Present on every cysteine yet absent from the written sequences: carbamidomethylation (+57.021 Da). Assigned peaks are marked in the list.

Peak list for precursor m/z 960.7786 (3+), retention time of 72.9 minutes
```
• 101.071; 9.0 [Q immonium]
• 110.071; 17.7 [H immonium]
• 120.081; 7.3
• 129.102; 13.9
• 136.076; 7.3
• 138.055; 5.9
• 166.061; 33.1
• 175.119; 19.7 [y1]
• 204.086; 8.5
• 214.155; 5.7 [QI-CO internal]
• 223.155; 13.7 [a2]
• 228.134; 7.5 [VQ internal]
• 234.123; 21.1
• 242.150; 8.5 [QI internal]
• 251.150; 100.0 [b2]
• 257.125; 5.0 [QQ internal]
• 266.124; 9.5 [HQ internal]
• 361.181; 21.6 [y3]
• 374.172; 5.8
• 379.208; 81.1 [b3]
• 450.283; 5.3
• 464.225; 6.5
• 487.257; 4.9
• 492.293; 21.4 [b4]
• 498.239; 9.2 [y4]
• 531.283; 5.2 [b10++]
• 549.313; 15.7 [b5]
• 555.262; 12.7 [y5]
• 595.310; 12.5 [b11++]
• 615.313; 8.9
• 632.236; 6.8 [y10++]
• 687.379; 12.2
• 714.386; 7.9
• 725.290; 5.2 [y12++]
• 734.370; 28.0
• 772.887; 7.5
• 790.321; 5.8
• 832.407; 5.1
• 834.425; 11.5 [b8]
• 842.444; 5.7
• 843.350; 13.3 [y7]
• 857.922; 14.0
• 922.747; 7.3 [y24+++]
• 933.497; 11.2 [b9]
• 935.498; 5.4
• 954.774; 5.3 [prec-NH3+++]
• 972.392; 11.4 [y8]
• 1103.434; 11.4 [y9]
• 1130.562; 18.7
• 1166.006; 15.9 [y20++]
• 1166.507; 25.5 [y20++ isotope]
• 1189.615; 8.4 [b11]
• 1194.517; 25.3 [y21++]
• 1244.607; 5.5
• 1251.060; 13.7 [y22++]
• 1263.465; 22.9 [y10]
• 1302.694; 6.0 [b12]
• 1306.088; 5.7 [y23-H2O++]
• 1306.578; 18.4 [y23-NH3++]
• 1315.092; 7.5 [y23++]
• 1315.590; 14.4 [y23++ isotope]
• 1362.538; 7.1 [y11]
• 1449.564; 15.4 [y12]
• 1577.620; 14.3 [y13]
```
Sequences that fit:
#1 IHQIGPGMVQQIQSVCMECQGHGER selected as M+1 0.90
Mods: only the fixed ones | Chemical formula: C117H191N39O38S4 | Calculated monoisotopic mass: 2878.3095 Da | From protein: DnaJ homolog subfamily A member 1 (DNAJA1, P31689) | Residues: 162-186 | Organism: Homo sapiens | Precursor neutral mass: 2879.314 Da (M+1 peak) | Residues whose order the peaks leave open: P6-M8, C19-Q20, G23-E24

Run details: Sample: Homo sapiens. The proteins underwent trypsin digestion. Fragmentation | HCD.